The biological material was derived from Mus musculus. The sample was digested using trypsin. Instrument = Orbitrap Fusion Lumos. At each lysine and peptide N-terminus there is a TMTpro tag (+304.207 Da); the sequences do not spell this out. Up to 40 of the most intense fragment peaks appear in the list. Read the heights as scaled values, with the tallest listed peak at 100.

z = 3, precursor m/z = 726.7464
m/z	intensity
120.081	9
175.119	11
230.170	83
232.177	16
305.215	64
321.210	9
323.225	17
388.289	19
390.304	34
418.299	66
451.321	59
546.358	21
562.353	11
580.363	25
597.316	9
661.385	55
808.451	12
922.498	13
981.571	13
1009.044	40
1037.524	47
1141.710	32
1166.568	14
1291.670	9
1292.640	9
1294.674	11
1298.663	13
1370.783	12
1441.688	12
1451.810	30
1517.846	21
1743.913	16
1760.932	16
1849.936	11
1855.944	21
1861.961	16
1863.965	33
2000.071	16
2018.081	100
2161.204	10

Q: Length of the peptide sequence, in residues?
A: It has 10 residues.

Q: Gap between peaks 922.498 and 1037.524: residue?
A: Measured gap 115.026 versus residue mass 115.027: a match to aspartate (D).

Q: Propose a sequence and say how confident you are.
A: IQDFNDEKEK
Confidence: 99%
Could also be: none in contention

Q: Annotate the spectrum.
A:
mz,ion
120.081,imm. F
305.215,cleaved tag
390.304,a1
418.299,b1
451.321,y1
546.358,b2
562.353,y2-H2O
580.363,y2
661.385,b3
808.451,b4
922.498,b5
1037.524,b6
1141.710,y4
1166.568,b7
1370.783,y6
1517.846,y7
1743.913,y9-NH3
1760.932,y9

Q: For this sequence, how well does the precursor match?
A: The calculated m/z is 726.7456, so the error is +1.1 ppm.